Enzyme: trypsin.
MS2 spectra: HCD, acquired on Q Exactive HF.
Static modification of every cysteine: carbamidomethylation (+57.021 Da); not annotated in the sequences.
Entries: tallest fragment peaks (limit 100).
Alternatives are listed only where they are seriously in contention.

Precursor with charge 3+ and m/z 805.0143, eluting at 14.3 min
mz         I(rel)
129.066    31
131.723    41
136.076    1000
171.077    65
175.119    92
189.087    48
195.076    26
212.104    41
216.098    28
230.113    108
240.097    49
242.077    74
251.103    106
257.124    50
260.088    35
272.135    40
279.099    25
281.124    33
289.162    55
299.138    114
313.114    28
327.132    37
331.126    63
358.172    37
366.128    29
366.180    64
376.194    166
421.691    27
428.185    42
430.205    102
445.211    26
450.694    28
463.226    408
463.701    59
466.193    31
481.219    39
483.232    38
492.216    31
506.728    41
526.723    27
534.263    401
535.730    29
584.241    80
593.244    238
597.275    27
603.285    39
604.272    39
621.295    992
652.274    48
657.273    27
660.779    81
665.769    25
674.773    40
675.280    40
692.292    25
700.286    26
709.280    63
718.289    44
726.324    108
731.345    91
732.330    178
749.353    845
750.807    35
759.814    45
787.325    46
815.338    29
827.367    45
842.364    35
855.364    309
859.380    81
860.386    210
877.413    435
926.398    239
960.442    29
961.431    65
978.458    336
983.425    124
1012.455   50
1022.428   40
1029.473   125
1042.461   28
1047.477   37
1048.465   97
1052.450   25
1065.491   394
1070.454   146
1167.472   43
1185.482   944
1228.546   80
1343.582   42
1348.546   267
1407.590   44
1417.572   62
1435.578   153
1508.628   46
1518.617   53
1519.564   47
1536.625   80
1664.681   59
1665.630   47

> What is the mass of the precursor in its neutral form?
2412.021 Da; that is (m/z − 1.00728) times 3.

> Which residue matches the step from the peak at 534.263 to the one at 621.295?
Here the gap is 87.032, a match for serine (S) with its residue mass of 87.032.

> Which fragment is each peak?
129.066 = int AG, 136.076 = Y immonium, 171.077 = int ST-H2O, 175.119 = y1, 189.087 = int ST, 212.104 = int TQ-H2O, 216.098 = int QS, 230.113 = int TQ, 242.077 = int GSD-H2O, 251.103 = int YS, 257.124 = int QQ, 260.088 = int GSD, 272.135 = y2-NH3, 279.099 = int DY, 289.162 = y2, 327.132 = b2, 331.126 = int AGSD, 358.172 = int TQQ, 366.128 = int SDY, 366.180 = y7-H2O++, 376.194 = y3, 428.185 = b6++, 430.205 = y8-H2O++, 445.211 = y4-H2O, 463.226 = y4, 463.701 = b7++, 481.219 = y9-NH3++, 483.232 = b3, 492.216 = b8++, 526.723 = b9-H2O++, 534.263 = y5, 535.730 = b9++, 584.241 = b10-H2O++, 593.244 = b10++, 597.275 = b4, 603.285 = y6-H2O, 604.272 = y6-NH3, 621.295 = y6, 665.769 = b11-H2O++, 674.773 = b11++, 675.280 = b11++ iso1, 718.289 = b12++, 726.324 = b5, 731.345 = y7-H2O, 732.330 = y7-NH3, 749.353 = y7, 759.814 = b13-H2O++, 827.367 = a6, 855.364 = b6, 860.386 = y8-NH3, 877.413 = y8, 926.398 = b7, 960.442 = y9-H2O, 961.431 = y9-NH3, 978.458 = y9, 983.425 = b8, 1042.461 = a9, 1047.477 = y10-H2O, 1048.465 = y10-NH3, 1052.450 = b9-H2O, 1065.491 = y10, 1070.454 = b9, 1167.472 = b10-H2O, 1185.482 = b10, 1228.546 = y11, 1343.582 = y12, 1348.546 = b11, 1407.590 = a12, 1417.572 = b12-H2O, 1435.578 = b12, 1508.628 = a13, 1518.617 = b13-H2O, 1536.625 = b13, 1664.681 = b14

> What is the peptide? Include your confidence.
YYRNEEAGSDYSTQQSASSNR (0.99)

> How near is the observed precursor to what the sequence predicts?
The calculated m/z equals 805.0144; accordingly, the error equals -0.1 ppm.

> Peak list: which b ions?
b2, b3, b4, b5, b6, b7, b8, b9, b10, b11, b12, b13 and b14.

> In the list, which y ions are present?
y1, y2, y3, y4, y5, y6, y7, y8, y9, y10, y11 and y12.